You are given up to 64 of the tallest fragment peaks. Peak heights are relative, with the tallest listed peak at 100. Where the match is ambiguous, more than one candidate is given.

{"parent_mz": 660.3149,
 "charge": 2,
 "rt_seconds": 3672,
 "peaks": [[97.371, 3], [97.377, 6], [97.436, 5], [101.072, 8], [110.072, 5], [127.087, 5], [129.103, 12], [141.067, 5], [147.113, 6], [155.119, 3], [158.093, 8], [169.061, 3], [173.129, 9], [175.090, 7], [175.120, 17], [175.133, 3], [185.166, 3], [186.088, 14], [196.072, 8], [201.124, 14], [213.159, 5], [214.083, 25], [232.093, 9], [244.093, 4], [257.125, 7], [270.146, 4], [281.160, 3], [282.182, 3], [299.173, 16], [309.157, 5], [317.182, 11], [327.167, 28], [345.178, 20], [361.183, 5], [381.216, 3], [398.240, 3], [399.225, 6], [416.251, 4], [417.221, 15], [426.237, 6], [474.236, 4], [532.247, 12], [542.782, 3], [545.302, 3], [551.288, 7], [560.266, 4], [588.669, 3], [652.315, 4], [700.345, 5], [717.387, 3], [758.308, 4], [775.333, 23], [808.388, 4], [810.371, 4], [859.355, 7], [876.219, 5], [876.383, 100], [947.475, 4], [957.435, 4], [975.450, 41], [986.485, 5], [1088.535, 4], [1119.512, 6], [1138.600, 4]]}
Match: GSSLVTNEDNQR (confidence 99%)
Chemical formula: C51H86N18O23
Calculated mass: 1318.6113 Da
Error: +3.0 ppm
Explained intensity: 64%
Protein match: LEK1 (Cenpf, Q155P7)
Residues: 763-774
Peak assignments:
101.072 Imm-Q
158.093 y1-NH3
173.129 int. SL-CO
175.120 y1
185.166 int. LV-CO
201.124 int. SL
213.159 int. LV
214.083 b3-H2O
232.093 b3
244.093 int. NE
317.182 a4
327.167 b4-H2O
345.178 b4
417.221 y3
426.237 b5-H2O
532.247 y4
758.308 y6-NH3
775.333 y6
859.355 y7-NH3
876.383 y7
957.435 y8-H2O
975.450 y8
1088.535 y9

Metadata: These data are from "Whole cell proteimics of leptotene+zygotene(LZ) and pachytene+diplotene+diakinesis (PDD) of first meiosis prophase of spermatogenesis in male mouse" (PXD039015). The material is from Mus musculus. Proteins were cut into peptides with trypsin. Which instrument and fragmentation? Q Exactive Plus and HCD.